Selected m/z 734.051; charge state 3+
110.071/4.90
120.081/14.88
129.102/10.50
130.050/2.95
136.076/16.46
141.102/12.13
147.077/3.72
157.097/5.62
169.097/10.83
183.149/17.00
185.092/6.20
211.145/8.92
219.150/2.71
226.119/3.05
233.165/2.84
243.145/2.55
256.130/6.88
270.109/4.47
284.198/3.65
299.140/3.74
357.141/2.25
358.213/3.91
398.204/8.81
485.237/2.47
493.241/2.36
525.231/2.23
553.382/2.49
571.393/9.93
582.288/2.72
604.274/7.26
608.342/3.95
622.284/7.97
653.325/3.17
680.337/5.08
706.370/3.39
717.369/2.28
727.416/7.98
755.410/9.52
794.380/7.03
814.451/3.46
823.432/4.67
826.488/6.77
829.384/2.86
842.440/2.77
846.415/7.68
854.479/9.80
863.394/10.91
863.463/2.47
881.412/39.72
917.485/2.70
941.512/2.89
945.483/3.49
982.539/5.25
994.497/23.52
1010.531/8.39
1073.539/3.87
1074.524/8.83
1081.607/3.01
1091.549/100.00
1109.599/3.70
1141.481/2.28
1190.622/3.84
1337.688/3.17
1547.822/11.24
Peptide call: APSPGDKPIFVPLSNYRDVQ, 0.99
PTMs: none | Chemical formula: C100H154N26O30 | Intensity explained: 74% | Source protein: Napsin-A (NAPSA, O96009) | Measured neutral mass: 2199.131 Da | Order not shown by the fragments: A1-P2, P4-D6, P8-I9, R17-V19
Matched peaks: y1 = 147.077; y5 = 680.337; y6 = 794.380; y7 = 881.412; y8 = 994.497; y9 = 1091.549; y10 = 1190.622; y11 = 1337.688; y13 = 1547.822; b2 = 169.097; b3 = 256.130; b6 = 525.231; b7 = 653.325; b9 = 863.463; b10 = 1010.531; b11 = 1109.599; b16(2+) = 842.440; y1-NH3 = 130.050; y7-H2O = 863.394; y9-H2O = 1073.539; y9-NH3 = 1074.524; y12-NH3(2+) = 717.369; a2 = 141.102; a10 = 982.539; a11 = 1081.607; internal-PS-CO = 157.097; internal-PI-CO = 183.149; internal-PS = 185.092; internal-PI = 211.145; internal-PGD = 270.109; internal-SPGD = 357.141; internal-PIF = 358.213; internal-PGDK = 398.204; internal-PSPGDK = 582.288; internal-PGDKPI = 608.342; Imm-F = 120.081; Imm-Y = 136.076

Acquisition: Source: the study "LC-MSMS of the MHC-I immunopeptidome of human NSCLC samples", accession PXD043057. Organism of origin: Homo sapiens. Conditions of this sample: material: lung tumor tissue; clinical group: non-small cell lung carcinoma; extract: MHC class I immunoprecipitation (W6/32), eluted peptides. Which protease was used? None; the peptides were measured undigested. The mass spectrometer was orbitrap.